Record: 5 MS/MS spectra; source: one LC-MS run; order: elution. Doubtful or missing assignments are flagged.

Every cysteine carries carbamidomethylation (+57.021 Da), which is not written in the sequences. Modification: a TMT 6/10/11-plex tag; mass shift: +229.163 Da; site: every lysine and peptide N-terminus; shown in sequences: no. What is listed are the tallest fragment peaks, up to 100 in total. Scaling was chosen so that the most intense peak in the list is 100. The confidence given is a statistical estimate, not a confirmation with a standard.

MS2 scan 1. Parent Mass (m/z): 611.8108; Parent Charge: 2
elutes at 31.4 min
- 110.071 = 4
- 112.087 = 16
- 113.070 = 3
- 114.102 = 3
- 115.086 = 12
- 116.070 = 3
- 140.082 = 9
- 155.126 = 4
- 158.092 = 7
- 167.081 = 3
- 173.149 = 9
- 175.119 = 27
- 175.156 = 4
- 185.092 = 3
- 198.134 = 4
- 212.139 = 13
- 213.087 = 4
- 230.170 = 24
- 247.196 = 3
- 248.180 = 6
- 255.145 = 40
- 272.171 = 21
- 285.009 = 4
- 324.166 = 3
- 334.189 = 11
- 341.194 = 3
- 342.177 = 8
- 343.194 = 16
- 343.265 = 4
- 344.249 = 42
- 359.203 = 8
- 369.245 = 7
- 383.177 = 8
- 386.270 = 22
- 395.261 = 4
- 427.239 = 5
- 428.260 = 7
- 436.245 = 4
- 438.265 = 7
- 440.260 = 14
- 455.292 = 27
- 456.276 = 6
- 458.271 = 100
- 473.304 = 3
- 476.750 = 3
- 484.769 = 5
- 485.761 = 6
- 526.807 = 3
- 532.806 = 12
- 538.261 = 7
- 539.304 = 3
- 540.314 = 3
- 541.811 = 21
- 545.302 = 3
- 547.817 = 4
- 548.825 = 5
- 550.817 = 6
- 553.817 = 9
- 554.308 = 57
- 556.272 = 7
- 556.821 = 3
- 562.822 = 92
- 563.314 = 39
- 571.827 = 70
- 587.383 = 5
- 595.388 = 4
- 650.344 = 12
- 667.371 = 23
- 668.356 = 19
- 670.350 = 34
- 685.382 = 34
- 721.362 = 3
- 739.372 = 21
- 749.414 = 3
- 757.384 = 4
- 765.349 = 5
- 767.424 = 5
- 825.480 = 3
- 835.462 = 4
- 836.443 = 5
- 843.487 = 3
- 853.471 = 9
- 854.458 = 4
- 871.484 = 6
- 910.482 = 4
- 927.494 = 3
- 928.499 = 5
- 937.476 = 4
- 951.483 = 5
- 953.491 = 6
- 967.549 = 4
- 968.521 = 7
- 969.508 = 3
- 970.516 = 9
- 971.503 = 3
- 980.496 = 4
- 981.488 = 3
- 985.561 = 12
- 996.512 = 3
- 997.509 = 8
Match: RS[+79.9663]PDVSPR
ID confidence: near certain, 98%
Explained intensity: 46%
Marked peaks: 112.087 [R-NH3 immonium], 158.092 [y1-NH3], 167.081 [internal-SP-H2O], 175.119 [y1], 185.092 [internal-SP], 213.087 [internal-PD], 230.170 [whole tag], 255.145 [y2-NH3], 272.171 [y2], 334.189 [b4-H3PO4++], 341.194 [y3-H2O], 342.177 [y3-NH3], 359.203 [y3], 383.177 [b4++], 386.270 [b1], 427.239 [b6-H3PO4++], 440.260 [y4-H2O], 455.292 [b2-H3PO4], 458.271 [y4], 556.272 [y5-NH3], 562.822 [prec-H3PO4++], 667.371 [b4-H3PO4], 670.350 [y6], 739.372 [y7-H3PO4], 765.349 [b4], 853.471 [b6-H3PO4]

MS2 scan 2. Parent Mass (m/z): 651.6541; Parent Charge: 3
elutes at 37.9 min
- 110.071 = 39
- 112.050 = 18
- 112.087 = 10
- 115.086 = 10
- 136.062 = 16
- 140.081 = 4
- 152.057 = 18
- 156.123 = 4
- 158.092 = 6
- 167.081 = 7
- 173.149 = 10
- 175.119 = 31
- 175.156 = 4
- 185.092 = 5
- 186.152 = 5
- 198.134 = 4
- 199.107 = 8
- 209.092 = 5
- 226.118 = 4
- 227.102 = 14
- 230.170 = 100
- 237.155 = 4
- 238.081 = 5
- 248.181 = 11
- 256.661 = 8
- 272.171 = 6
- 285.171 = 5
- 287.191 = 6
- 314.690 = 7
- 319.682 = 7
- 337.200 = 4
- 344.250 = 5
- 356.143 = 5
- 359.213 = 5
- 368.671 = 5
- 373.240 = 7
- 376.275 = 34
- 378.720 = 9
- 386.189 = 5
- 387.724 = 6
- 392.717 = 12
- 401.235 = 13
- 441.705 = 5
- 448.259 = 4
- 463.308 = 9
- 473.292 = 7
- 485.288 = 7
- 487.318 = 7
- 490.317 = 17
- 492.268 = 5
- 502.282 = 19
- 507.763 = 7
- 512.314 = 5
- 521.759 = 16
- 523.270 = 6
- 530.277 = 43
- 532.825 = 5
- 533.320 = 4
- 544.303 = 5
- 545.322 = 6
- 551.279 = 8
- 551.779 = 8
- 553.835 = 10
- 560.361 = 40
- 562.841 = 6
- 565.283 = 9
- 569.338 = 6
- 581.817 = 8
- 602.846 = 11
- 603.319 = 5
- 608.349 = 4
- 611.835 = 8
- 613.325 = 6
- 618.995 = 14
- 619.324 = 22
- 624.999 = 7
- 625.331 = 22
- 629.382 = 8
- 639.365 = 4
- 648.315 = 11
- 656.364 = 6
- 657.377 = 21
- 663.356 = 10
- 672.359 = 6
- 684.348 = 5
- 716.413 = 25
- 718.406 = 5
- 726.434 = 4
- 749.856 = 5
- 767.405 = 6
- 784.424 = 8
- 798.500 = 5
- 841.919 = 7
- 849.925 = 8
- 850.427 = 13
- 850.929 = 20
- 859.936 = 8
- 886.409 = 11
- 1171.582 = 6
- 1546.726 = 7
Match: GNEPGSDRSPS[+79.9663]PSK
ID confidence: very likely, 90%
Alternatives: GNEPGSDRS[+79.9663]PSPSK, long shot, 10%
The site of the modification is ambiguous.
Explained intensity: 37%
Marked peaks, taking the likeliest candidate: 112.087 [R-NH3 immonium], 230.170 [whole tag], 272.171 [y3-NH3++], 287.191 [b1], 373.240 [a2], 376.275 [y1], 401.235 [b2], 463.308 [y2], 485.288 [y7-H3PO4++], 502.282 [a3], 521.759 [b8++], 530.277 [b3], 560.361 [y3], 618.995 [prec-H3PO4+++], 619.324 [prec-H3PO4+++ isotope], 629.382 [y4-H3PO4], 648.315 [b11-H3PO4++], 663.356 [y11-H3PO4++], 684.348 [b5], 726.434 [y5-H3PO4], 886.409 [b7]

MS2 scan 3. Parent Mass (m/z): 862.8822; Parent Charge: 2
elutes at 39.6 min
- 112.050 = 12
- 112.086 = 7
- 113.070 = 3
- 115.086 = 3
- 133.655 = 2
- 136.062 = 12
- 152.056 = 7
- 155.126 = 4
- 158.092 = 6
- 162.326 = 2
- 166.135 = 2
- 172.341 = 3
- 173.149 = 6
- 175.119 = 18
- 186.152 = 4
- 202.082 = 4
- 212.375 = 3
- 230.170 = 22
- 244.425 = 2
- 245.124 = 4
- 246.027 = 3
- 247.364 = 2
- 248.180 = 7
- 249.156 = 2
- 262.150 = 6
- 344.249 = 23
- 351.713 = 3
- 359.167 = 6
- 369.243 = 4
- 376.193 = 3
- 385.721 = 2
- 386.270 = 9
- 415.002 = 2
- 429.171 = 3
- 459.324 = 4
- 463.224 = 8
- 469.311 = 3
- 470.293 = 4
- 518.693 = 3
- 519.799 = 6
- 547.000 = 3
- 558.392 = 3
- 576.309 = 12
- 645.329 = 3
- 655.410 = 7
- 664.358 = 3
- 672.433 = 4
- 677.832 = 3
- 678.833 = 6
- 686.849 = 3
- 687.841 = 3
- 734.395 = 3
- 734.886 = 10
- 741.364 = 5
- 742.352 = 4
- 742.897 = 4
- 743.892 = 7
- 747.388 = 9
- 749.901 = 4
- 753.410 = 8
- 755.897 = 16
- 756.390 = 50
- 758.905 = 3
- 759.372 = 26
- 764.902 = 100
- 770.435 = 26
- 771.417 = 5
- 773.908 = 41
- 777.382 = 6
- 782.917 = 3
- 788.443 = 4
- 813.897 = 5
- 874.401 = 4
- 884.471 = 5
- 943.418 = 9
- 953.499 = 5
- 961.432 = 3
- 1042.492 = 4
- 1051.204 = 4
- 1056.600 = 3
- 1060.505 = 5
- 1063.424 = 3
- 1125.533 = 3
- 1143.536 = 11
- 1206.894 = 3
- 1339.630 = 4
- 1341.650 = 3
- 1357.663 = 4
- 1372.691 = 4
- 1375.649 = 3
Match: RT[+79.9663]VSDNS[+79.9663]LSNSR
ID confidence: very likely, 90%
Alternatives: RTVS[+79.9663]DNS[+79.9663]LSNSR, long shot, 5%
The site of the modification is ambiguous.
Explained intensity: 27%
Marked peaks, taking the likeliest candidate: 112.086 [R-NH3 immonium], 158.092 [y1-NH3], 175.119 [y1], 230.170 [whole tag], 245.124 [y2-NH3], 262.150 [y2], 359.167 [y3-NH3], 376.193 [y3], 386.270 [b1], 463.224 [y4], 469.311 [b2-H3PO4], 576.309 [y5], 645.329 [y6-H3PO4], 655.410 [b4-H3PO4], 759.372 [y7-H3PO4], 770.435 [b5-H3PO4], 813.897 [prec-H3PO4++], 874.401 [y8-H3PO4], 884.471 [b6-H3PO4], 961.432 [y9-H3PO4], 1060.505 [y10-H3PO4]

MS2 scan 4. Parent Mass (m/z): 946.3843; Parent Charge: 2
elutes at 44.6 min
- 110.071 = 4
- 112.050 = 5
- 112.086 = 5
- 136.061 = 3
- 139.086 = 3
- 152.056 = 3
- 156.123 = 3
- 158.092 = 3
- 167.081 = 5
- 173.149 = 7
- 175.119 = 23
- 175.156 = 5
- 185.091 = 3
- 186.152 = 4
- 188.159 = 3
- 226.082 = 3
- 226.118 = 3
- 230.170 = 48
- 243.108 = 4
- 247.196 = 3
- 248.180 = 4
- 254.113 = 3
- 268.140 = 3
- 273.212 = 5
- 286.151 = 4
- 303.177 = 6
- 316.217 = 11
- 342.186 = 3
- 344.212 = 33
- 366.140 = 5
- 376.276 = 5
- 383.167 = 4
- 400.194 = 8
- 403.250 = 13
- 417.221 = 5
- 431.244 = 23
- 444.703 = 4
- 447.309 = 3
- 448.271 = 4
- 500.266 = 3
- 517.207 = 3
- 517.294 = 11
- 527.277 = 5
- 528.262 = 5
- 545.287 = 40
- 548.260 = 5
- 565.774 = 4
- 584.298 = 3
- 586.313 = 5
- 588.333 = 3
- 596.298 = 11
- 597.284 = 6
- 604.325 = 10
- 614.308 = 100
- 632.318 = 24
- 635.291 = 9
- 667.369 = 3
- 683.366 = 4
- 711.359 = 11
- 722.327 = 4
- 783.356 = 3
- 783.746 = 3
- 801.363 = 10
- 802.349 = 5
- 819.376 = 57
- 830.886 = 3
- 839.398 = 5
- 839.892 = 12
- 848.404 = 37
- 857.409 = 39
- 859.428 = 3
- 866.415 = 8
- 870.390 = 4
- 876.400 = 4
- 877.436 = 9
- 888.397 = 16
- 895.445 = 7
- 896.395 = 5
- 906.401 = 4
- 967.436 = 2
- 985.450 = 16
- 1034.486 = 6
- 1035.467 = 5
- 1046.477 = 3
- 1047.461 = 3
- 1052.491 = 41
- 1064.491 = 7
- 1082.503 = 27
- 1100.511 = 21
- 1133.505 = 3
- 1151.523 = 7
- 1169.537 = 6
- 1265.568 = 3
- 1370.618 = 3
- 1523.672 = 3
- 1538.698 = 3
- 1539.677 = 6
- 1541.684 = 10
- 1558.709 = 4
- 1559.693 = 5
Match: NSNS[+79.9663]PPS[+79.9663]PSSMNQR
ID confidence: near certain, 99%
Explained intensity: 52%
Marked peaks: 112.086 [R-NH3 immonium], 158.092 [y1-NH3], 167.081 [internal-PS-H2O], 175.119 [y1], 185.091 [internal-PS], 230.170 [whole tag], 243.108 [internal-NQ], 286.151 [y2-NH3], 303.177 [y2], 316.217 [a1], 344.212 [b1], 400.194 [y3-NH3], 403.250 [a2], 417.221 [y3], 431.244 [b2], 444.703 [y8-H3PO4++], 517.207 [internal-PSSMN], 517.294 [a3], 527.277 [b3-H2O], 528.262 [b3-NH3], 545.287 [b3], 548.260 [y4], 614.308 [b4-H3PO4], 635.291 [y5], 711.359 [b5-H3PO4], 722.327 [y6], 801.363 [y7-H2O], 802.349 [y7-NH3], 819.376 [y7], 985.450 [y9-H3PO4], 1082.503 [y10-H3PO4]

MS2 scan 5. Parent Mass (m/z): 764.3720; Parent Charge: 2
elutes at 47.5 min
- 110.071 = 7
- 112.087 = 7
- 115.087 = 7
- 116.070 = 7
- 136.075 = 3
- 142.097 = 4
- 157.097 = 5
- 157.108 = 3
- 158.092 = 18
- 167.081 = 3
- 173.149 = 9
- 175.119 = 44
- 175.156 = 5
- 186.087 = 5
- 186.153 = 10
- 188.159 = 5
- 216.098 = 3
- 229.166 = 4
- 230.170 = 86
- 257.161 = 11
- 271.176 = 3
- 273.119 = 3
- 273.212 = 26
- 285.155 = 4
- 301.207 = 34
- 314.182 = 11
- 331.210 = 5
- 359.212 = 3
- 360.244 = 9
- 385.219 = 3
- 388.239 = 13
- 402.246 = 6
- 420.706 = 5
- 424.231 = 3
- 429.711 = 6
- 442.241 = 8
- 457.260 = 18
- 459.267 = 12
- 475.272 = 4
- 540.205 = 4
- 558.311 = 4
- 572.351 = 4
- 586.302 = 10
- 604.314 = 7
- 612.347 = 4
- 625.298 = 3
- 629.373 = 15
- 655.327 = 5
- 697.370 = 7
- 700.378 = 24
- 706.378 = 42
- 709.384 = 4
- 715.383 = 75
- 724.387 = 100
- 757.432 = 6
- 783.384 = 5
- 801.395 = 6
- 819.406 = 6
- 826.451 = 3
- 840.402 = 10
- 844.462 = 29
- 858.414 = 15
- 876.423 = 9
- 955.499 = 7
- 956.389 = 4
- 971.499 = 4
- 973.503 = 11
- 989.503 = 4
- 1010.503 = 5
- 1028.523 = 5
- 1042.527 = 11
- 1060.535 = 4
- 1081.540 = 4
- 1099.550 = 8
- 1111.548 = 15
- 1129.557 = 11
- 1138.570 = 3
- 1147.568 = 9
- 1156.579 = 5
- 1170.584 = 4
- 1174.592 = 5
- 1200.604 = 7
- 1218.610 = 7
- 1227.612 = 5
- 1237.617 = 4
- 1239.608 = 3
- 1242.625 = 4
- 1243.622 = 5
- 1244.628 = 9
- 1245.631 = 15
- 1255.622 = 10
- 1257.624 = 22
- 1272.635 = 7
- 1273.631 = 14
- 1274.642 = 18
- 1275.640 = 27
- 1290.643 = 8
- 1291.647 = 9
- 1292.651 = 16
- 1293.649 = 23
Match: ASS[+79.9663]ESQGLGAGVR
ID confidence: likely, 75%
Alternatives: ASSES[+79.9663]QGLGAGVR, long shot, 20%
The site of the modification is ambiguous.
Marked peaks, taking the likeliest candidate: 112.087 [R-NH3 immonium], 157.108 [y1-H2O], 158.092 [y1-NH3], 175.119 [y1], 186.087 [internal-GAG], 230.170 [whole tag], 257.161 [y2-NH3], 273.119 [internal-SQG], 273.212 [a1], 285.155 [internal-GAGV], 301.207 [b1], 314.182 [y3-NH3], 331.210 [y3], 360.244 [a2], 385.219 [y4-NH3], 388.239 [b2], 402.246 [y4], 442.241 [y5-NH3], 457.260 [b3-H3PO4], 459.267 [y5], 572.351 [y6], 586.302 [b4-H3PO4], 612.347 [y7-NH3], 629.373 [y7], 715.383 [prec-H3PO4++], 757.432 [y8], 801.395 [b6-H3PO4], 826.451 [y9-H2O], 844.462 [y9], 858.414 [b7-H3PO4], 955.499 [y10-H2O], 956.389 [b7], 971.499 [b8-H3PO4], 973.503 [y10], 1028.523 [b9-H3PO4], 1042.527 [y11-H3PO4], 1099.550 [b10-H3PO4], 1129.557 [y12-H3PO4], 1156.579 [b11-H3PO4]

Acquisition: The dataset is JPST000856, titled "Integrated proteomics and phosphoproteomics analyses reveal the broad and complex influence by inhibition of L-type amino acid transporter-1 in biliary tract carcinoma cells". Sample origin: Homo sapiens. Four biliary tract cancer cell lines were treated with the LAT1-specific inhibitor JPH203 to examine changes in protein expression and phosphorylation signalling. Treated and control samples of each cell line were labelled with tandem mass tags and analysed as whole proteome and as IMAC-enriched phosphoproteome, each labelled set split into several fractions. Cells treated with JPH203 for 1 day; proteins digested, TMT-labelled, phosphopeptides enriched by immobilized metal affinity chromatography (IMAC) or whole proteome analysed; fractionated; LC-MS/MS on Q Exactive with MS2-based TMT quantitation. Recorded for this sample: strain: HuCCT1; material: biliary tract cancer cells; extract: IMAC phosphopeptide enrichment. Digestion was done with trypsin. Which instrument? Q Exactive.